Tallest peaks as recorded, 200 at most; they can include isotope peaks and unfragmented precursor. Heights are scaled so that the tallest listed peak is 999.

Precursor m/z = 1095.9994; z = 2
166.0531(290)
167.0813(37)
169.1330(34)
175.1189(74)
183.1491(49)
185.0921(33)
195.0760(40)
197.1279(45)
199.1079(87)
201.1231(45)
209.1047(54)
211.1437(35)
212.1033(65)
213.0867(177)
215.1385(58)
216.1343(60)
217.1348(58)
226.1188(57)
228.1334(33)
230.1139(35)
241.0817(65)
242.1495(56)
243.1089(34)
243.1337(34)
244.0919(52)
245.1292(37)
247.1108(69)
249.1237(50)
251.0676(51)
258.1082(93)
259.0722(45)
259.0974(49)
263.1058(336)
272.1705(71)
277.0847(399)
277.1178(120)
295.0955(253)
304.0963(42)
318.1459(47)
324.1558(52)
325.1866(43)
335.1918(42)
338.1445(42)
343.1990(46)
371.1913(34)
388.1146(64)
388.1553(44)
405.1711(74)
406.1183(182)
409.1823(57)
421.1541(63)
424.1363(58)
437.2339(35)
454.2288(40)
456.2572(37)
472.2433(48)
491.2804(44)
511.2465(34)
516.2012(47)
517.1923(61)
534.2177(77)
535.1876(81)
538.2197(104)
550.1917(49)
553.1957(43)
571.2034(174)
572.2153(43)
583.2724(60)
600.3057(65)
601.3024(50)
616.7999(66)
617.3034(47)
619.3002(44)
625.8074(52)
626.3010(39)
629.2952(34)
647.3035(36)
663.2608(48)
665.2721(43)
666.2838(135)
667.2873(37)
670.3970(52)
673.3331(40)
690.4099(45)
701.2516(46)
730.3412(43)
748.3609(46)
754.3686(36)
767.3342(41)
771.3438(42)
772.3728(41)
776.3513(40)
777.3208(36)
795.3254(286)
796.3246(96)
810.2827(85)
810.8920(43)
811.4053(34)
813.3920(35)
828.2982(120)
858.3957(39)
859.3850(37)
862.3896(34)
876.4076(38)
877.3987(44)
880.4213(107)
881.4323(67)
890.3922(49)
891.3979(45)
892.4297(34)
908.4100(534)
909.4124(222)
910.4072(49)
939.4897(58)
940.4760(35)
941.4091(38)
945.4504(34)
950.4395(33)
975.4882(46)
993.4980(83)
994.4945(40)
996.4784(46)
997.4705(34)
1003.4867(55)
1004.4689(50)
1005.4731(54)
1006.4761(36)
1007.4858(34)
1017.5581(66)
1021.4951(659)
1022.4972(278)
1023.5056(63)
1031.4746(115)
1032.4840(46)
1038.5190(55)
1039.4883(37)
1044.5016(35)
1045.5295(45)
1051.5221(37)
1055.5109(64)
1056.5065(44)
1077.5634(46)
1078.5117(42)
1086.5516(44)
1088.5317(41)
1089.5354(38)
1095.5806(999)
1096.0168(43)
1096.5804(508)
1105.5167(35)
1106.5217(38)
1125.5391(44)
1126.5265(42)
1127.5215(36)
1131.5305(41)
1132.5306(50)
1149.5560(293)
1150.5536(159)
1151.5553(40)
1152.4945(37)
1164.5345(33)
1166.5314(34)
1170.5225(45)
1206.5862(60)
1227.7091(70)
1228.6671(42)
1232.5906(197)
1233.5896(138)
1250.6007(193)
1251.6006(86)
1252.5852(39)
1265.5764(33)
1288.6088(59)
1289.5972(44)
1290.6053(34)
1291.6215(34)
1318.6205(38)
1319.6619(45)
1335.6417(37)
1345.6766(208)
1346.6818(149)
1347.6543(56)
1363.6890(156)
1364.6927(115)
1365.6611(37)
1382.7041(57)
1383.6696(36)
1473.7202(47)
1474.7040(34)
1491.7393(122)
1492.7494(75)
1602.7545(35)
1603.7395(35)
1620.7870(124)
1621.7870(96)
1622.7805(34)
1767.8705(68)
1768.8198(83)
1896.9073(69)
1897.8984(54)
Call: HAEAEQELIQTIQEFEEM[Oxidation] (0.99)
Matched intensity: 53%; Cleavages seen: 16 of 17; Source protein: Tropomyosin (pdam_00000814, A0A3M6TVI2); Precursor neutral mass: 2189.984 Da; Order taken from the database: H1-A2
Peak labels: 166.0531 is y1 | 197.1279 is TI-H2O internal | 209.1047 is b2 | 212.1033 is QT-H2O internal | 215.1385 is TI internal | 230.1139 is QT internal | 242.1495 is IQ internal | 243.1337 is EL internal | 249.1237 is EF-CO internal | 258.1082 is EQ internal | 277.0847 is y2-H2O | 277.1178 is EF internal | 295.0955 is y2 | 325.1866 is IQT-H2O internal | 338.1445 is b3 | 343.1990 is IQT internal | 371.1913 is QEL internal | 409.1823 is b4 | 424.1363 is y3 | 472.2433 is TIQE internal | 511.2465 is b9(2+) | 534.2177 is QEFE internal | 538.2197 is b5 | 553.1957 is y4-H2O | 571.2034 is y4 | 616.7999 is b11-H2O(2+) | 617.3034 is b11-H2O(2+) 13C | 625.8074 is b11(2+) | 666.2838 is b6 | 667.2873 is b6 13C | 673.3331 is b12-H2O(2+) | 767.3342 is a7 | 777.3208 is b7-H2O | 795.3254 is b7 | 796.3246 is b7 13C | 810.2827 is y6-H2O | 810.8920 is b14(2+) | 828.2982 is y6 | 877.3987 is y7-CH4SO | 880.4213 is a8 | 881.4323 is a8 13C | 890.3922 is b8-H2O | 891.3979 is b8-H2O 13C | 908.4100 is b8 | 909.4124 is b8 13C | 993.4980 is a9 | 994.4945 is a9 13C | 1003.4867 is b9-H2O | 1004.4689 is b9-NH3 | 1005.4731 is b9-NH3 13C | 1006.4761 is b9-NH3 13C2 | 1007.4858 is b9-NH3 13C3 | 1021.4951 is b9 | 1022.4972 is b9 13C | 1023.5056 is b9 13C2 | 1131.5305 is b10-H2O | 1132.5306 is b10-NH3 | 1149.5560 is b10 | 1150.5536 is b10 13C | 1151.5553 is b10 13C2 | 1152.4945 is y9-H2O | 1232.5906 is b11-H2O | 1233.5896 is b11-H2O 13C | 1250.6007 is b11 | 1251.6006 is b11 13C | 1265.5764 is y10-H2O | 1345.6766 is b12-H2O | 1346.6818 is b12-H2O 13C | 1363.6890 is b12 | 1364.6927 is b12 13C | 1473.7202 is b13-H2O | 1474.7040 is b13-NH3 | 1491.7393 is b13 | 1492.7494 is b13 13C | 1602.7545 is b14-H2O | 1620.7870 is b14 | 1621.7870 is b14 13C | 1622.7805 is b14 13C2 | 1767.8705 is b15 | 1896.9073 is b16 | 1897.8984 is b16 13C

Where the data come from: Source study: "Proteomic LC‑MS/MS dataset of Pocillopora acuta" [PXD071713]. Organism: Pocillopora acuta. Experimental condition: material: whole larvae (pool of 10); time: planula larva. Cleaved with trypsin. MS instrument: Q Exactive HF | fragmentation: HCD.